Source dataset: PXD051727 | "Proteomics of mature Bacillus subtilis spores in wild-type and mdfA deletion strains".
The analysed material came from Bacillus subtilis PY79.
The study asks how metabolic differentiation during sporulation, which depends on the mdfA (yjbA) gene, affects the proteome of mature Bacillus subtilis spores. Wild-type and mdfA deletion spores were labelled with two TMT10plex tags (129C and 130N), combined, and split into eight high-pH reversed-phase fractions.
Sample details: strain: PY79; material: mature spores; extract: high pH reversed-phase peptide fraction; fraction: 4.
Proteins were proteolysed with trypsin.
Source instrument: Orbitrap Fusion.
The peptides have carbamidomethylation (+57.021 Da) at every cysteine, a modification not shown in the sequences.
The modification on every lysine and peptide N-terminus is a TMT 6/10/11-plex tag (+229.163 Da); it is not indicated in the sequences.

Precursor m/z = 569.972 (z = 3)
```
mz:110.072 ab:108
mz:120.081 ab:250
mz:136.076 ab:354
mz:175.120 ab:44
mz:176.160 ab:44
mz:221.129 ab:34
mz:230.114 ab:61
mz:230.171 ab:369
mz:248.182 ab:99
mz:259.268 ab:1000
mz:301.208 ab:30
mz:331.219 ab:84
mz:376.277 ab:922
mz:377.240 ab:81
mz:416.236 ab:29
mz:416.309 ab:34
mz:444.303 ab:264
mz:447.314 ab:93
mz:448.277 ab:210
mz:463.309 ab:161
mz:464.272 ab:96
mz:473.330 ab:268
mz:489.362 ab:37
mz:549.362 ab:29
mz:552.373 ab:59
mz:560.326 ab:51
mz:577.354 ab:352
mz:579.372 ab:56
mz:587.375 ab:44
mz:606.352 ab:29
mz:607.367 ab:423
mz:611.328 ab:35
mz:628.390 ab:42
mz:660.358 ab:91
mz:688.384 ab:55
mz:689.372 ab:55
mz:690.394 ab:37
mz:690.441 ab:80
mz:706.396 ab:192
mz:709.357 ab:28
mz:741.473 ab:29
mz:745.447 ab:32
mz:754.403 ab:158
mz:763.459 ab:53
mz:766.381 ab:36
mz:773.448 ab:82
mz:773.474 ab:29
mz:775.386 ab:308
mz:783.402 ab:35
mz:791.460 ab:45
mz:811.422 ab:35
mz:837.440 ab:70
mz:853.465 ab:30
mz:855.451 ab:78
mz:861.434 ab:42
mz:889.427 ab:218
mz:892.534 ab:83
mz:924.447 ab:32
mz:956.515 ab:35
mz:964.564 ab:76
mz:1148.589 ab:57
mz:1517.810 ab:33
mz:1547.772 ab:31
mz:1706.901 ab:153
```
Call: TIYM(ox)TFENSK - 99%
PTMs: oxidation on M4; Formula: C71[13C]8H124N14[15N]2O23S; Calculated monoisotopic mass: 1706.8955 Da; Bond coverage: 9 of 9; Observed mass: 1706.894 Da; Specificity: one end was not made by the enzyme
Annotated peaks:
120.081,F immonium
136.076,Y immonium
230.171,whole tag
331.219,b1
376.277,y1
416.309,a2
444.303,b2
463.309,y2
560.326,y3-NH3
577.354,y3
579.372,a3
607.367,b3
688.384,y4-H2O
689.372,y4-NH3
706.396,y4
754.403,b4
837.440,b5-H2O
853.465,y5
855.451,b5